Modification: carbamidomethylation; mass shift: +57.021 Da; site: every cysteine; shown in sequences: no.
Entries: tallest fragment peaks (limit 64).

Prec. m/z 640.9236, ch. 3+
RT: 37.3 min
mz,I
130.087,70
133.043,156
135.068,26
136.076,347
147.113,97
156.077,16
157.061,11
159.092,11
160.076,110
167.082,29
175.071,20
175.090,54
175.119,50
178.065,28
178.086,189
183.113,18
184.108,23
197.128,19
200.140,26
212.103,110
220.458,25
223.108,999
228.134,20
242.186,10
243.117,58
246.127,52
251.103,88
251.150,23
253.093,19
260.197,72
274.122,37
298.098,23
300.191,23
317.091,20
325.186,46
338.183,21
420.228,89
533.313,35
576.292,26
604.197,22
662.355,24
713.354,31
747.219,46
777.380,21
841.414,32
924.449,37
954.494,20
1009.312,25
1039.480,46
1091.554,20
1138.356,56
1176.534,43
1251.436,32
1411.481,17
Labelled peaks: y1-NH3 = 130.087, C(cam) immonium = 133.043, Y immonium = 136.076, y1 = 147.113, internal-SS-H2O = 157.061, internal-SS = 175.071, a2 = 223.108, y2-H2O = 242.186, internal-LC-CO = 246.127, b2 = 251.103, internal-HD = 253.093, y2 = 260.197, internal-LC = 274.122, internal-CH = 298.098, y3 = 420.228, y4 = 533.313, y5 = 662.355, y6 = 777.380, y7 = 924.449, y8 = 1039.480, y9 = 1176.534
Top hit: SYSSCCHDFDELCLK
Estimated confidence: confident
Modified residues: only the fixed ones; Formula: C79H117N21O29S3; Explained intensity: 64%; Cleavages seen: 10 of 14; Protein match: Autotaxin (ENPP2, A0A3Q2HYR4); Location: 153-167; Taxon: Equus caballus; Residues the ladder does not order: S1-Y2, S3-C6

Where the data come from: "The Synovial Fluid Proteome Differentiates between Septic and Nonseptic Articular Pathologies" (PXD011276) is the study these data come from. Derived from Equus caballus. The digestion used trypsin. Source instrument: Q Exactive.